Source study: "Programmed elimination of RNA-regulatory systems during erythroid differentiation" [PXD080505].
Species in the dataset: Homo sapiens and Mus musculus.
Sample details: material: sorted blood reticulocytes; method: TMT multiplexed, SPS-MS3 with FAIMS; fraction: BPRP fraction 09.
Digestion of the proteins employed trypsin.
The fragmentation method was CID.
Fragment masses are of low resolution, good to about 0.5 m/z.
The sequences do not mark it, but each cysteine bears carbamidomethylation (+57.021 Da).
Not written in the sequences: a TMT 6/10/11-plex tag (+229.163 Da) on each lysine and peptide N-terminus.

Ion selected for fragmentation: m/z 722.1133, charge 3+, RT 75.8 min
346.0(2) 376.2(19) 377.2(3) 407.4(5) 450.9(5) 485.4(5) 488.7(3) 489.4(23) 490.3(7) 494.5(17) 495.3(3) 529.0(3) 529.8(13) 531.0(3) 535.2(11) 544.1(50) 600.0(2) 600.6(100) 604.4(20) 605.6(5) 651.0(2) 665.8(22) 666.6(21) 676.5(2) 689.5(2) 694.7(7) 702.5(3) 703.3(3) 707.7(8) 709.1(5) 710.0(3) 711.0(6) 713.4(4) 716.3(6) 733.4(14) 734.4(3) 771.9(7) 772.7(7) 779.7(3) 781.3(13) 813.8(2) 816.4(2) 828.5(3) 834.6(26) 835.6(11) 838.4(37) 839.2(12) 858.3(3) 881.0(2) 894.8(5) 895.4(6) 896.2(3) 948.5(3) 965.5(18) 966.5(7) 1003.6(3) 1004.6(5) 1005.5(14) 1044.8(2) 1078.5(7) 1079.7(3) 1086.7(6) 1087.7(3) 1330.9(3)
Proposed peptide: KIISSVIMTEDIK
Probability: 99%
Mods: only the fixed ones | Elemental formula: C89[13C]12H177N18[15N]3O27S | Monoisotopic mass: 2163.3157 Da | Precursor error: +1.1 ppm | Explained intensity: 67% | Backbone bonds with an ion: 9 of 12 | Organism: Mus musculus | Residues the ladder does not order: K1-I3
Annotated peaks:
346.0(2) [n/a] 376.2(19) [y1+] 377.2(3) [y1+ iso1] 407.4(5) [n/a] 450.9(5) [n/a] 485.4(5) [n/a] 488.7(3) [n/a] 489.4(23) [y2+] 490.3(7) [y2+ iso1] 494.5(17) [b5++] 495.3(3) [n/a] 529.0(3) [n/a] 529.8(13) [n/a] 531.0(3) [n/a] 535.2(11) [n/a] 544.1(50) [b6++] 600.0(2) [n/a] 600.6(100) [b7++] 604.4(20) [y3+] 605.6(5) [y3+ iso1] 651.0(2) [n/a] 665.8(22) [b8++] 666.6(21) [n/a] 676.5(2) [y10++] 689.5(2) [n/a] 694.7(7) [n/a] 702.5(3) [n/a] 703.3(3) [n/a] 707.7(8) [n/a] 709.1(5) [n/a] 710.0(3) [n/a] 711.0(6) [n/a] 713.4(4) [n/a] 716.3(6) [n/a] 733.4(14) [y4+] 734.4(3) [y4+ iso1] 771.9(7) [n/a] 772.7(7) [n/a] 779.7(3) [n/a] 781.3(13) [b10++] 813.8(2) [b3+] 816.4(2) [y5-H2O+] 828.5(3) [n/a] 834.6(26) [y5+] 835.6(11) [y5+ iso1] 838.4(37) [b11++] 839.2(12) [n/a] 858.3(3) [n/a] 881.0(2) [n/a] 894.8(5) [n/a] 895.4(6) [n/a] 896.2(3) [n/a] 948.5(3) [n/a] 965.5(18) [y6+] 966.5(7) [y6+ iso1] 1003.6(3) [n/a] 1004.6(5) [n/a] 1005.5(14) [n/a] 1044.8(2) [n/a] 1078.5(7) [y7+] 1079.7(3) [y7+ iso1] 1086.7(6) [b6+] 1087.7(3) [b6+ iso1] 1330.9(3) [b8+]